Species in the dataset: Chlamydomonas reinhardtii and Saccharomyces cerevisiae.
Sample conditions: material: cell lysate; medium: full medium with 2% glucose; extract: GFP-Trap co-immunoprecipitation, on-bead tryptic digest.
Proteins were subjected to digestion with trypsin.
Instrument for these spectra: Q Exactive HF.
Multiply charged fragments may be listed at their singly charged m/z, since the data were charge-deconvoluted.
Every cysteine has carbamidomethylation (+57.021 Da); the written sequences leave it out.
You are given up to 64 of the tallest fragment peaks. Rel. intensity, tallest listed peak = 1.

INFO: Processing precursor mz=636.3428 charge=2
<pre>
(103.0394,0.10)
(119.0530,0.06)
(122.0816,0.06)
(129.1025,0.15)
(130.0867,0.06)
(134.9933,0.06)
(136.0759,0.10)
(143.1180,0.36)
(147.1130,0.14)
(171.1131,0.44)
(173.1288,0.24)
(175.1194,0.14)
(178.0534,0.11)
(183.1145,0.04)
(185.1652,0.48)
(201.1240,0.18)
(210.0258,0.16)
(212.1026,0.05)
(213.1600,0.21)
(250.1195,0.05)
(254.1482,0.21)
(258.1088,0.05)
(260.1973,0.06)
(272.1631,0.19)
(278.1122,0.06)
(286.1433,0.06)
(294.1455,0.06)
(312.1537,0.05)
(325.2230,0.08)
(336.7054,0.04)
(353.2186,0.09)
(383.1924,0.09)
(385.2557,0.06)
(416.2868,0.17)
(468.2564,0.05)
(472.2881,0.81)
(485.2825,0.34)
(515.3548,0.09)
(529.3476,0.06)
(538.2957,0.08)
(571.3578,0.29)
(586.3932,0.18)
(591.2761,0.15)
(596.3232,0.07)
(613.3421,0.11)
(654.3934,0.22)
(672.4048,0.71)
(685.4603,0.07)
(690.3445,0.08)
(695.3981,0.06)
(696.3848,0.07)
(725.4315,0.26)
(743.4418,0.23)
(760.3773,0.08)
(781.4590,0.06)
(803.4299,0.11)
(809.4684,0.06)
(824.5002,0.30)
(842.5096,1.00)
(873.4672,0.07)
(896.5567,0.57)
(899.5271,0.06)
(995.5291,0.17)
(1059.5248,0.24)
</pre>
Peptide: IVGELM[Oxidation]QPGGVR
Confidence: 99%
Theoretical neutral mass: 1270.6704 Da; Bond coverage: 6 of 11; Taxon: Saccharomyces cerevisiae; Neutral mass: 1270.671 Da; Order not fixed by the main ion series: I1-V2, G3-E4, P8-V11
Explained peaks: 175.12: y1, 185.17: a2, 213.16: b2, 468.26: y5-NH3, 485.28: y5, 613.34: y6, 760.38: y7, 809.47: y8-CH4SO, 873.47: y8, 995.53: y10-CH4SO, 1059.52: y10